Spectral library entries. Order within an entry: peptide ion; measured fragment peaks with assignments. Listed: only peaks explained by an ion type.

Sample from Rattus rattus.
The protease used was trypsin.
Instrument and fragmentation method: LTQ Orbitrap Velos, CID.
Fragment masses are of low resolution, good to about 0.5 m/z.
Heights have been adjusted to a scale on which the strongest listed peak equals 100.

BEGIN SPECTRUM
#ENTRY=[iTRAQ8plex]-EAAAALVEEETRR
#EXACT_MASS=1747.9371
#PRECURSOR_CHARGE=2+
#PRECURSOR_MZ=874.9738
# m/z  RelativeIntensity [%]  label
432.40  19  y3
434.35  100  b1
505.34  64  b2
576.39  67  b3
647.44  61  b4
658.57  46  y12^2
690.48  41  y5
718.51  84  b5
719.63  18  b5 M+1
787.93  23  b12^2
831.60  69  b6
930.63  49  b7
1042.65  17  b8-NH3
1059.71  49  b8
1060.66  15  b8 M+1
1102.65  16  y9
1173.60  15  y10
1188.64  31  b9
1298.80  18  y12-NH3
1315.67  28  y12
1316.67  22  y12 M+1
1317.67  29  b10
1318.73  15  b10 M+1
1574.82  91  b12
1575.83  55  b12 M+1
END SPECTRUM
Confidence: 0.99

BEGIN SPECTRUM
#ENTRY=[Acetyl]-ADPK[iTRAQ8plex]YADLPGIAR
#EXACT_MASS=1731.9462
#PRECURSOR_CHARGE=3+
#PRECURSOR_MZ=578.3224
# m/z  RelativeIntensity [%]  label
246.23  9  y2
257.45  15  y5^2
379.78  13  b4^2
416.53  8  y4
496.75  48  b6^2
513.34  100  y5
540.80  22  y12^3
610.88  30  b8^2
626.38  22  y6
741.47  70  y7
742.57  13  y7 M+1
758.61  44  b4
812.58  36  y8
END SPECTRUM
Confidence: 0.99

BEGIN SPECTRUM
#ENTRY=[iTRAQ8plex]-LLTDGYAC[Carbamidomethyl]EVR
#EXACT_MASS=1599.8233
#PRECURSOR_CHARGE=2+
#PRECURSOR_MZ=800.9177
# m/z  RelativeIntensity [%]  label
274.21  8  y2
390.33  8  a1
418.32  46  b1
419.31  4  b1 M+1
503.35  6  a2
531.36  16  b2
532.33  4  b2 M+1
563.30  4  y4
614.41  7  b3-H2O
632.45  5  b3
634.35  7  y5
729.59  4  b4-H2O
747.51  53  b4
748.49  11  b4 M+1
854.45  100  y7
855.44  36  y7 M+1
967.59  8  b6
968.79  4  b6 M+1
969.48  20  y8
970.52  7  y8 M+1
1038.60  7  b7
1070.48  47  y9
1071.47  22  y9 M+1
1183.54  64  y10
1184.53  34  y10 M+1
1327.63  12  b9
1328.62  7  b9 M+1
1426.69  4  b10
END SPECTRUM
Confidence: 0.99

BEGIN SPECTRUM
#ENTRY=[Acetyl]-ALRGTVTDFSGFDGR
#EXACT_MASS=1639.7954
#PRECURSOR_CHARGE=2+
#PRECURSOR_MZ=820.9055
# m/z  RelativeIntensity [%]  label
232.20  11  y2
383.35  6  b3
551.31  4  y5
612.38  5  a6
638.34  6  y6
640.46  4  b6
741.55  5  b7
767.37  6  y7-H2O
785.50  98  y7
786.48  30  y7 M+1
838.56  5  b8-H2O
856.57  100  b8
857.57  34  b8 M+1
900.48  8  y8
1001.54  14  y9
1002.55  6  y9 M+1
1090.67  5  b10
1100.59  7  y10
1147.60  5  b11
1148.67  3  b11 M+1
1240.60  3  y12-H2O
1258.62  17  y12
1259.62  9  y12 M+1
1294.67  4  b12
1391.68  5  b13-H2O
1409.68  59  b13
1410.69  39  b13 M+1
1466.70  3  b14
END SPECTRUM
Confidence: 0.99

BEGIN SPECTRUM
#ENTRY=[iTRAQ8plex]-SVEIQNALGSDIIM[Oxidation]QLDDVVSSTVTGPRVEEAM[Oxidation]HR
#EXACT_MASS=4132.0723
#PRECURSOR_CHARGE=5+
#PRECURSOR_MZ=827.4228
# m/z  RelativeIntensity [%]  label
488.49  17  b6^2
491.34  8  b2
523.99  88  b7^2
580.53  8  b8^2
599.47  9  y10^2
620.42  25  b3
621.50  7  b3 M+1
650.09  9  y11^2
733.53  18  b4
793.65  8  y14^2
837.27  18  y15^2
861.60  15  b5
869.31  8  y7-H2O
886.85  27  y16^2
906.01  7  y24^3
992.43  74  y27^3
993.12  100  y18^2
1046.63  19  b7
1047.67  13  b7 M+1
1051.33  12  y19^2
1107.81  7  y20^2
1159.72  7  b8
END SPECTRUM
Confidence: 0.99

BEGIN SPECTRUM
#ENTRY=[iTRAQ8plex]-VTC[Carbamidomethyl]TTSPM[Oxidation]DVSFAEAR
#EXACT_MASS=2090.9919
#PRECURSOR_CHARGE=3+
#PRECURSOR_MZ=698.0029
# m/z  RelativeIntensity [%]  label
246.21  16  y2
375.28  9  y3
404.35  19  b1
446.27  16  y4
505.35  8  b2
569.99  100  y10^2
593.36  24  y5
594.39  6  y5 M+1
613.56  28  y11^2
657.24  7  b9^2
663.35  7  y6-NH3
665.49  13  b3
707.03  24  b10^2
741.56  10  b11-H2O^2
748.45  7  b4-H2O
750.27  8  b11^2
766.41  16  b4
779.47  9  y7
815.18  14  b12-H2O^2
859.65  15  b13^2
867.56  19  b5
894.52  14  y8
924.26  11  b14^2
936.51  9  b6-H2O
954.60  51  b6
955.56  19  b6 M+1
1138.58  14  y10
1139.59  10  y10 M+1
END SPECTRUM
Confidence: 0.99